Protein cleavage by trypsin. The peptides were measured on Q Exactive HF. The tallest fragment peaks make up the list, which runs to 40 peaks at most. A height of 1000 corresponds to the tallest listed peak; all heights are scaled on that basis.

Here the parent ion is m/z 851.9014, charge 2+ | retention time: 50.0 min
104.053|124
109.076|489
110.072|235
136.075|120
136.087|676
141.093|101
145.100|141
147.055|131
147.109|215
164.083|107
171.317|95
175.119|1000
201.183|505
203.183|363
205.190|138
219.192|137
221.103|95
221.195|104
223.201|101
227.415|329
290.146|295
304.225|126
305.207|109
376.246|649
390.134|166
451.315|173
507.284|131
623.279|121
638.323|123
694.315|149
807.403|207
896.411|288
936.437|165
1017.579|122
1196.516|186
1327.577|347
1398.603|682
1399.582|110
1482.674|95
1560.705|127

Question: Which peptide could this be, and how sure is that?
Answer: (itraq8)-AMMEEIAGFEDR
Confidence in the match: very strong

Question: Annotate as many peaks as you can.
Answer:
  175.119 y1
  290.146 y2
  623.279 y5
  694.315 y6
  807.403 y7
  936.437 y8
  1196.516 y10
  1327.577 y11
  376.246 b1
  507.284 b2
  638.323 b3
  896.411 b5
  390.134 int MEE
  104.053 M immonium

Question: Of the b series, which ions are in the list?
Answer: b1, b2, b3 and b5.